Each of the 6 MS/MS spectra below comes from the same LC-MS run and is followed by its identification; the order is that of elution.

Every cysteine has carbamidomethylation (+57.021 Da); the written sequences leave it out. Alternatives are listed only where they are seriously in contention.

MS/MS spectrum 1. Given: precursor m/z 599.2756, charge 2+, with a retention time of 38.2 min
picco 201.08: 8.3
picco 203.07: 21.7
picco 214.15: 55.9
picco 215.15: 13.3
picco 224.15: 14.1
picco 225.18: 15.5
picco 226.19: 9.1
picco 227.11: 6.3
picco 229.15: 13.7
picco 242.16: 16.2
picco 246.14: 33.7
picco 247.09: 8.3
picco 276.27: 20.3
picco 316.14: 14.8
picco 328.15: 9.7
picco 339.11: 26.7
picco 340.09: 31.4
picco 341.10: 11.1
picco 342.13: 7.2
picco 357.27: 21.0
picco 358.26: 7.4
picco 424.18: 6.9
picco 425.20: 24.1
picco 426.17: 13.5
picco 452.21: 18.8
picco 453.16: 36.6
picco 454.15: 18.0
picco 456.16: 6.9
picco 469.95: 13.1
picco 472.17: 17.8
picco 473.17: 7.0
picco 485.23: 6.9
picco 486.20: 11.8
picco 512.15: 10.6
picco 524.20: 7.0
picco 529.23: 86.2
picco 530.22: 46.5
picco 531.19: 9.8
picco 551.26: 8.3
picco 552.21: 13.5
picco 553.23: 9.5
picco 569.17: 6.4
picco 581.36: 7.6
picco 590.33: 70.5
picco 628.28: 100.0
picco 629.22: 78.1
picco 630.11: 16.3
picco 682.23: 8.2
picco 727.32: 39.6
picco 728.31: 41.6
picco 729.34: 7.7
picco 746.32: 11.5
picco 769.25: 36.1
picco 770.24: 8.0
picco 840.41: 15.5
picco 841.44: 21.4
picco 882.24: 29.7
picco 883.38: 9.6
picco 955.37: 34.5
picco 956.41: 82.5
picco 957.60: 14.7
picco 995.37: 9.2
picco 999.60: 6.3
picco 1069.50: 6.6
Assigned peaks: b2 = 203.07, y2 = 276.27, b3 = 316.14, p-H2O(2+) = 590.33, y5 = 682.23, y6 = 769.25, y6 iso1 = 770.24, y7 = 882.24, y7 iso1 = 883.38, y8 = 995.37
Matches: {"MAILSCMDTR": "90%"}
Explained intensity: 16%
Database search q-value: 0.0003

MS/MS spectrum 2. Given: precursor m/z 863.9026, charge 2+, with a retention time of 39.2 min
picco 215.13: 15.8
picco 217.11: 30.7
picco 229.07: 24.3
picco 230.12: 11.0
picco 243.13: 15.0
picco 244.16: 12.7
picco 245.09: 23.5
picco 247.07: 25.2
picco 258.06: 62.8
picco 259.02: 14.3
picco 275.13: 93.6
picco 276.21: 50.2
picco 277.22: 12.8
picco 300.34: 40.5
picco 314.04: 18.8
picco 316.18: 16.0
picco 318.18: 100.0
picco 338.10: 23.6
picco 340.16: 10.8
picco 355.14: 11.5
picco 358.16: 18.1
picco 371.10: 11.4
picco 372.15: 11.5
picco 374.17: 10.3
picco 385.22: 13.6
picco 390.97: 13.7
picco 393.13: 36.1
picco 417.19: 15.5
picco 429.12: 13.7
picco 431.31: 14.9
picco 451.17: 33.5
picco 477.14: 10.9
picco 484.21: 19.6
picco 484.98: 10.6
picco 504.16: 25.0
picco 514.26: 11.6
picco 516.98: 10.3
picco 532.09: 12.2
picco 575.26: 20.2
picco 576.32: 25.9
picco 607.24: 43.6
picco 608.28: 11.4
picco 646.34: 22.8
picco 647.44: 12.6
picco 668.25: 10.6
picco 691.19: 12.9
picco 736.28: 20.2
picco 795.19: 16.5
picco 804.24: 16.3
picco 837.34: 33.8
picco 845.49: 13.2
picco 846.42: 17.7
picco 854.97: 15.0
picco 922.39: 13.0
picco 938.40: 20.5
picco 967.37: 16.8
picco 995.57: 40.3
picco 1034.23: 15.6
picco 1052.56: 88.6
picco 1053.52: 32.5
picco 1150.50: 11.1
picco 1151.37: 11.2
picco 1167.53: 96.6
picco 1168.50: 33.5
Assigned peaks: b3 = 318.18, y2 = 338.10, y3 = 451.17, a5 = 532.09, y5 = 607.24, y5 iso1 = 608.28, y6 = 736.28, y7 = 837.34, p-H2O(2+) = 854.97, y8 = 938.40, y9 = 995.57, y10 = 1052.56, y10 iso1 = 1053.52, y11-NH3 = 1150.50, y11 = 1167.53, y11 iso1 = 1168.50
Matches: {"ADMLEDGGTTEGVLYR": "99%"}
Explained intensity: 39%
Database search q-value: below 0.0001

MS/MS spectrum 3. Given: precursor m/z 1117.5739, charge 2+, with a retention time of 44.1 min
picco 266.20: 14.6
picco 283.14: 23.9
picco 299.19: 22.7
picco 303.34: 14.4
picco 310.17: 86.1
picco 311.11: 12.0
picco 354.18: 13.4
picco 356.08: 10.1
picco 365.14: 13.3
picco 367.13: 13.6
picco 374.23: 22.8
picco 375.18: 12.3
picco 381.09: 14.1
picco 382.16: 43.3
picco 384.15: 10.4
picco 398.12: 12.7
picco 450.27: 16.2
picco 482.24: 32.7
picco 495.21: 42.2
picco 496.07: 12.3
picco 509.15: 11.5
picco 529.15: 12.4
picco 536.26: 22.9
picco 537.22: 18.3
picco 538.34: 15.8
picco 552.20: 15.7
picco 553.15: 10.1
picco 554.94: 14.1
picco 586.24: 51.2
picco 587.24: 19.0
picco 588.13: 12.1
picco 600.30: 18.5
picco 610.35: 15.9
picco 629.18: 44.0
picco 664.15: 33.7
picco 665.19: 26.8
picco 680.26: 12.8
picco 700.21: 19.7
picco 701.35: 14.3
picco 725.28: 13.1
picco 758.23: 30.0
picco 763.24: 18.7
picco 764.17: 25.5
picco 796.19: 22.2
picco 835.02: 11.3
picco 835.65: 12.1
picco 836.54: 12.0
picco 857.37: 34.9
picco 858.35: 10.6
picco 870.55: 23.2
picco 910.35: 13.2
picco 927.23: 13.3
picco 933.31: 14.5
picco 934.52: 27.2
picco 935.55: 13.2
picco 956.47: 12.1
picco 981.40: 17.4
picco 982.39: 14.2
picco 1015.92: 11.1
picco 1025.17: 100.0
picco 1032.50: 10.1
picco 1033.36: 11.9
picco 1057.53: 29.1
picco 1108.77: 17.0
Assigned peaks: b3 = 283.14, y2 = 310.17, a4 = 354.18, b4-NH3 = 365.14, b4 = 382.16, y4 = 482.24, b5 = 495.21, b5 iso1 = 496.07, b6 = 552.20, y5 = 629.18, y6 = 758.23, y7 = 857.37, y7 iso1 = 858.35, y16(2+) = 870.55, b9 = 910.35, y8 = 956.47, b10 = 981.40, y19(2+) = 1025.17, y9 = 1057.53, p-H2O(2+) = 1108.77
Matches: {"GQPVLGKDDAPVTVVEFGDYK": "99%"}
Explained intensity: 46%
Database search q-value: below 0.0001

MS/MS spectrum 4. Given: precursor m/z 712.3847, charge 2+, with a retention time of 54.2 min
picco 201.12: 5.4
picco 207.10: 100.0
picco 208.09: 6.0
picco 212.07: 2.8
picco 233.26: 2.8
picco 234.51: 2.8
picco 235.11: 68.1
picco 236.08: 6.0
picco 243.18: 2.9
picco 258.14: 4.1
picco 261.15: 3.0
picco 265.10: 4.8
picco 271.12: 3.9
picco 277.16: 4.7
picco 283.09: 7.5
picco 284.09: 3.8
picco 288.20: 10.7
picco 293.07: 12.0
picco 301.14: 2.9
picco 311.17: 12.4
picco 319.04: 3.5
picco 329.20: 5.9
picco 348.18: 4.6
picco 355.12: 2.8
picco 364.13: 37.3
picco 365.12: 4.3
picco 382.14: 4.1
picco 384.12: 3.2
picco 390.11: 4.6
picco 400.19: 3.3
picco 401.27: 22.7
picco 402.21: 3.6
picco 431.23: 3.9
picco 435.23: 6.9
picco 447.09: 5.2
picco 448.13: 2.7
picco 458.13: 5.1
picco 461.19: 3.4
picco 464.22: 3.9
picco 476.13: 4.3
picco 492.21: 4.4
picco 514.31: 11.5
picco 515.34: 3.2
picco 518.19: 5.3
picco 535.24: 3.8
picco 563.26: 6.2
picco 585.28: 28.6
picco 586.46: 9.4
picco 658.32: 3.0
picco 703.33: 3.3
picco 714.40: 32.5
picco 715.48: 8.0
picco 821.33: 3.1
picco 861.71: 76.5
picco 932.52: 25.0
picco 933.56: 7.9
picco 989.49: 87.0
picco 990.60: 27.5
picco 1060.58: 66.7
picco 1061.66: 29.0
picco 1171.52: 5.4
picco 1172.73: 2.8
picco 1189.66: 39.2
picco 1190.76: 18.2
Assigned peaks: a2 = 207.10, b2 = 235.11, y2-NH3 = 271.12, y2 = 288.20, b3 = 364.13, b3 iso1 = 365.12, y3 = 401.27, y3 iso1 = 402.21, y7(2+) = 431.23, b4 = 435.23, a5 = 464.22, b5 = 492.21, y4 = 514.31, y4 iso1 = 515.34, a6 = 535.24, b6 = 563.26, y5 = 585.28, y5 iso1 = 586.46, p-H2O(2+) = 703.33, y6 = 714.40, y6 iso1 = 715.48, b8-H2O = 821.33, y7 = 861.71, y8 = 932.52, y8 iso1 = 933.56, y9 = 989.49, y9 iso1 = 990.60, y10 = 1060.58, y10 iso1 = 1061.66, y11 = 1189.66, y11 iso1 = 1190.76
Matches: {"AYEAGAFEAILLR": "99%"}
Explained intensity: 83%
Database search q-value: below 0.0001

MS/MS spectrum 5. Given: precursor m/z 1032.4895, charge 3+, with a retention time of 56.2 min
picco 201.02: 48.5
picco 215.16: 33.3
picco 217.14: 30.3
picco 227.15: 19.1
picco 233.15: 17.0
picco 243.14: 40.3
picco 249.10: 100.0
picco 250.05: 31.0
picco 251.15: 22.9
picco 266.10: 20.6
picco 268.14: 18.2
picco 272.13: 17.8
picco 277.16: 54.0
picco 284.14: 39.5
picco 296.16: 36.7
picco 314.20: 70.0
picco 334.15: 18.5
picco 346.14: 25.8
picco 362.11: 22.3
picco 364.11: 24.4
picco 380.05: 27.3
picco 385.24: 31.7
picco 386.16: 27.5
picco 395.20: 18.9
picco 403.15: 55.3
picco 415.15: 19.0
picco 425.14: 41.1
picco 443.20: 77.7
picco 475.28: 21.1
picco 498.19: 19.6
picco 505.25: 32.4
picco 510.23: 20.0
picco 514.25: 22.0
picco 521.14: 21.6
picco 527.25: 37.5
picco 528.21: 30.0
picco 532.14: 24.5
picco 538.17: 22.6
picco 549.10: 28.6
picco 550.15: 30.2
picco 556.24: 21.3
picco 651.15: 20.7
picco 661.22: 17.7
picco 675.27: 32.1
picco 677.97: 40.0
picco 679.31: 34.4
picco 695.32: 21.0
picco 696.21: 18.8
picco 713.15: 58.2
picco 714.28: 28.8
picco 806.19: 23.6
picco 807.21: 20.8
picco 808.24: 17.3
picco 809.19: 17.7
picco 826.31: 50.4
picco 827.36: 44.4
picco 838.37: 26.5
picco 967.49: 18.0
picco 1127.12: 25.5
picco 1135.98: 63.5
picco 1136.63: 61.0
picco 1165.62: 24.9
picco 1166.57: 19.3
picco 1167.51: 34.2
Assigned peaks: a2 = 249.10, y2-H2O = 266.10, b2 = 277.16, y2 = 284.14, b3-H2O = 346.14, b3 = 364.11, y3-H2O = 395.20, b4-H2O = 475.28, y4-NH3 = 510.23, y4 = 527.25, b5-H2O or y16-H2O(3+) = 661.22, b5 = 679.31, y5-H2O = 695.32, b6 or y6 = 826.31, y19(2+) or b19(2+) = 1135.98, y9 = 1165.62, y9 iso1 = 1166.57
Matches: {"IYSEWFPSSNYEQIEGPEILWNEHK": "90%"}
Explained intensity: 29%
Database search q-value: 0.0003

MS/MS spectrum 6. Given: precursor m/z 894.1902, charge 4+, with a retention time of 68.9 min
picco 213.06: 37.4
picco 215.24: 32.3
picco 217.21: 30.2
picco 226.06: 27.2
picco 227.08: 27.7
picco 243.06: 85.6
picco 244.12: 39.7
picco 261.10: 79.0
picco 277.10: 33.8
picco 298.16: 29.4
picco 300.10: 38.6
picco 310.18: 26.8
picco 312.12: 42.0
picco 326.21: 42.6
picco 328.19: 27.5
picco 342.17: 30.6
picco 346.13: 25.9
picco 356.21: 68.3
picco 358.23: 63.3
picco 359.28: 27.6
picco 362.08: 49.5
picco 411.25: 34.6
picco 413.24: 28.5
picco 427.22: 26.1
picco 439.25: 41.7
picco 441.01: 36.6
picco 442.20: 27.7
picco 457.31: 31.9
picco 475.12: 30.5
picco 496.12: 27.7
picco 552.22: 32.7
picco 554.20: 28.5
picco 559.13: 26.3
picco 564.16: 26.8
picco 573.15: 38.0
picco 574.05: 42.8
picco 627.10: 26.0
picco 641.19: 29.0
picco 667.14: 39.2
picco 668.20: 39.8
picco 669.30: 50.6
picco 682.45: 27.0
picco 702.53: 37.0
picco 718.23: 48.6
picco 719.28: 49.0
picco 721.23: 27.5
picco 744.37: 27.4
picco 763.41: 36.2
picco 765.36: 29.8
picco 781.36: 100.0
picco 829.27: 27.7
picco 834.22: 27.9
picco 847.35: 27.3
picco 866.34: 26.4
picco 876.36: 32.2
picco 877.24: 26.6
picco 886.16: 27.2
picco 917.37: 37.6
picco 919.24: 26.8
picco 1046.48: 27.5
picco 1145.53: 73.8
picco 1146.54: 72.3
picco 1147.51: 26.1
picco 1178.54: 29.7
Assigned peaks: b2 = 217.21, y2-H2O = 243.06, y2 = 261.10, b3-H2O = 328.19, b3 = 346.13, y3 = 358.23, b6-H2O = 627.10, y6 = 721.23, b7 = 744.37, y7 = 834.22, y10 = 1145.53
Matches: {"ESELEGVTLLGNQGTNYLFEYAPDVLESFPNK": "90%"}
Explained intensity: 21%
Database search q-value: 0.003

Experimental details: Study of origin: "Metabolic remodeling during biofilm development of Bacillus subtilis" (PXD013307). Sample origin: Bacillus subtilis subsp. subtilis NCIB 3610 = ATCC 6051 = DSM 10. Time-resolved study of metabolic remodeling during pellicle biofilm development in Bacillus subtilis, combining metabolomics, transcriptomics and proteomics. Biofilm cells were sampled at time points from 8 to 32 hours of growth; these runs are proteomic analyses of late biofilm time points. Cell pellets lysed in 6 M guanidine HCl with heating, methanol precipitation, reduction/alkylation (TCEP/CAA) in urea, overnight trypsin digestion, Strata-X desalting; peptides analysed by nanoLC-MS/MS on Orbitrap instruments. Recorded for this sample: strain: NCIB 3610; material: pellicle biofilm cells; time: 28 h. Cleaved with trypsin. The data were collected using HCD fragmentation. Expect fragment mass errors of up to 0.5 m/z.